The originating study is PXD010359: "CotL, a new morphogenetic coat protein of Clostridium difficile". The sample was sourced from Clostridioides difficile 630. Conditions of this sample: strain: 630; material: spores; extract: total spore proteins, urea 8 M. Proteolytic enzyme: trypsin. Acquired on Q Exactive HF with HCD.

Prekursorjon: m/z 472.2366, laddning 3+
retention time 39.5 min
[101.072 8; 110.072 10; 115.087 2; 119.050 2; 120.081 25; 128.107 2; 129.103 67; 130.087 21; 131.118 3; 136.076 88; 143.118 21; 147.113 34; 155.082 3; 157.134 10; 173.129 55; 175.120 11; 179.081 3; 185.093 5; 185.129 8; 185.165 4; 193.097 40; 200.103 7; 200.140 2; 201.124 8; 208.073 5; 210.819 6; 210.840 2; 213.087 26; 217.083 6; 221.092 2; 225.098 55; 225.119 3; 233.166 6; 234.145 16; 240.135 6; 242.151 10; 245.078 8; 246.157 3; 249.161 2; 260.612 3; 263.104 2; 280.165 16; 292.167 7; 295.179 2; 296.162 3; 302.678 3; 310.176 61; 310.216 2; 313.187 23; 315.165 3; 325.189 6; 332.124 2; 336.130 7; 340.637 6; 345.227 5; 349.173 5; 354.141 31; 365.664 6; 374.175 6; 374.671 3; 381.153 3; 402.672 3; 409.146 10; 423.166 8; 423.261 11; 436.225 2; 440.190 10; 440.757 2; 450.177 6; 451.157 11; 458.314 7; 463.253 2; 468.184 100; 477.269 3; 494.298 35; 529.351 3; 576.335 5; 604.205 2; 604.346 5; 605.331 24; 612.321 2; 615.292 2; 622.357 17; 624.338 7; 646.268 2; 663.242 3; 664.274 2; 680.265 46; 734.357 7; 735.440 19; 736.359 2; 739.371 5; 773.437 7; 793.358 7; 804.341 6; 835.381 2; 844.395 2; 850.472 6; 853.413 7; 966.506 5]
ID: SHENPDLQAIYK
Reliability: very high, 99%
Mods: none; Calculated monoisotopic mass: 1413.6888 Da; Precursor mass error: -0.6 ppm; From protein: Iron-only hydrogenase, catalytic subunit HymC-like (CD630_34070, Q180Q5); Protein's organism: Clostridioides difficile; Neutral mass: 1413.688 Da; Residues whose order the peaks leave open: S1-H2
Annotation: imm Q 101.072, imm H 110.072, y1-H2O 129.103, y1-NH3 130.087, imm Y 136.076, y1 147.113, AI-CO internal 157.134, PD-CO internal 185.093, AI internal 185.129, QA internal 200.103, PD internal 213.087, b2 225.098, LQ internal 242.151, y2-H2O 292.167, y2 310.176, LQA internal 313.187, b6-NH3^2+ 332.124, b3-H2O 336.130, b6^2+ 340.637, b3 354.141, HEN internal 381.153, y3 423.261, a4 440.190, b4-H2O 450.177, b4-NH3 451.157, b4 468.184, y4-NH3 477.269, y4 494.298, y5-NH3 605.331, y5 622.357, b6-NH3 663.242, b6 680.265, y6 735.440, y7 850.472